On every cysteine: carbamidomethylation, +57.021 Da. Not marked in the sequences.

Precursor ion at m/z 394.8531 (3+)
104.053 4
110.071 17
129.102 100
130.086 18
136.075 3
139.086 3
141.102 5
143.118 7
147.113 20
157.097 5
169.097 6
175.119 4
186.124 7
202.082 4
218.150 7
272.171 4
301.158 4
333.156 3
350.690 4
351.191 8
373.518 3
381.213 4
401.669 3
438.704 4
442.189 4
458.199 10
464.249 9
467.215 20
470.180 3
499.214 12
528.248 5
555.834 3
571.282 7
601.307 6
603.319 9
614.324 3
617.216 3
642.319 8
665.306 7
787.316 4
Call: GKGGSMHM(+15.99)YAK (99%)
PTMs: oxidation on M8
Theoretical neutral mass: 1181.5321 Da
Precursor error: +4.5 ppm
Bonds covered: 7 of 10
Protein match: Pyruvate dehydrogenase E1 component subunit alpha, somatic form, mitochondrial (PDHA1, P08559)
Position in protein: 148-158
Precursor neutral mass: 1181.537 Da
What each peak is: 147.113: y_1; 218.150: y_2; 381.213: y_3; 528.248: y_4; 665.306: y_5; 333.156: y_5^2; 442.189: y_7^2; 499.214: y_9^2; 186.124: b_2; 401.669: b_8^2; 129.102: y_1-H2O; 130.086: y_1-NH3; 464.249: y_4-CH4SO; 601.307: y_5-CH4SO; 301.158: y_5-CH4SO^2; 467.215: y_9-CH4SO^2; 169.097: b_2-NH3; 373.518: prec-CH4SO^3; 202.082: GGS internal; 104.053: imm M; 110.071: imm H; 136.075: imm Y

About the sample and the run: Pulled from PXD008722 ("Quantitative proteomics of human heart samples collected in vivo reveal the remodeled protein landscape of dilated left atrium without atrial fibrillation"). Biological source: Homo sapiens. Sample conditions: material: right atrium biopsy; clinical group: mitral valve regurgitation; fraction: 4. Digestion of the proteins employed trypsin. Measured on Q Exactive (HCD).